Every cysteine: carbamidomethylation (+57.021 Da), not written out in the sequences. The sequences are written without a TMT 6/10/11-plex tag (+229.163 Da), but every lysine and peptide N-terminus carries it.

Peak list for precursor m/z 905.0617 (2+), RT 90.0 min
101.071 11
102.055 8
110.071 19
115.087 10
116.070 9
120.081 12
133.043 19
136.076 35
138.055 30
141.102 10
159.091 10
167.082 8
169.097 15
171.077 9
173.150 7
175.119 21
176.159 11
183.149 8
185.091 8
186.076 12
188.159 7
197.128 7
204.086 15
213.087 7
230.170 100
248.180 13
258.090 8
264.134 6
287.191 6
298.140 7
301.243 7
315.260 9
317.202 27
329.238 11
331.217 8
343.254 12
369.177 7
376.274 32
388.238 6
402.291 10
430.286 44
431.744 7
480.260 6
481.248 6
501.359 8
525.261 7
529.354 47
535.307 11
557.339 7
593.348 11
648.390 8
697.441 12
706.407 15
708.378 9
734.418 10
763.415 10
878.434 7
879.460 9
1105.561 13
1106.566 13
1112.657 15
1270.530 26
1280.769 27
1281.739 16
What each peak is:
| m/z | ion |
|---|---|
| 376.274 | y1 |
| 706.407 | y4 |
| 1112.657 | y8 |
| 1280.769 | y10 |
| 317.202 | b1 |
| 430.286 | b2 |
| 529.354 | b3 |
| 697.441 | b5 |
| 402.291 | a2 |
| 501.359 | a3 |
| 133.043 | C(cam) immonium |
| 230.170 | tag ion |
Assignment: SIVPAPPLVACVK
Posterior probability: 98%
PTMs: only the fixed ones
Molecular formula: C78[13C]8H147N17[15N]2O20S
Theoretical neutral mass: 1808.1000 Da
Bonds covered: 6 of 12
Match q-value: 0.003

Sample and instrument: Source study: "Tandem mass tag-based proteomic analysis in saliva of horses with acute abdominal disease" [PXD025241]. Organism of origin: Equus caballus. The sample was digested using trypsin. Source instrument: Q Exactive Plus.